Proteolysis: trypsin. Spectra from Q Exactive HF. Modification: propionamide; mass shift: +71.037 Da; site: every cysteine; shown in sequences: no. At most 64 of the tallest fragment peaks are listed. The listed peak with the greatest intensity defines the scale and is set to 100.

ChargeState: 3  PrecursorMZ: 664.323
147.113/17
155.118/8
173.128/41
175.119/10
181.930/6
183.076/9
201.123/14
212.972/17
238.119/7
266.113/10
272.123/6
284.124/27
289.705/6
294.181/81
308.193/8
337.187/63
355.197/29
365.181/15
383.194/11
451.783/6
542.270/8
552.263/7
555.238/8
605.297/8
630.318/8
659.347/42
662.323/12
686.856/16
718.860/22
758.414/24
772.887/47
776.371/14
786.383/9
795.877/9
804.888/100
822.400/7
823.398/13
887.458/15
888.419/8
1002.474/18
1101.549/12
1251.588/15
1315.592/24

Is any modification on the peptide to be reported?
Yes, it has cyclisation to pyroglutamate on the N-terminus and oxidation on M14.

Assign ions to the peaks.
y1 +K 147.113
y2 +F 294.181
y7 823.398
y10^2 +TER 605.297
y11^2 +N 662.323
y12^2 +I 718.860
y13^2 +D 776.371
y14^2 +G 804.888
b2 +(pyro)-QA 183.076
b3 +T 284.124
b4 +V 383.194
b6 +GD 555.238
y11-CH4SO^2 630.318
y14-CH4SO^2 772.887
y14-H2O^2 795.877
b3-H2O 266.113
b4-H2O 365.181
a4 355.197
int. TV-CO 173.128
int. TV 201.123
int. VGD 272.123

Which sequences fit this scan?
1. (pyro)-QATVGDINTERPGM(ox)LDFK: very high

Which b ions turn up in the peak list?
b2, b3, b4 and b6.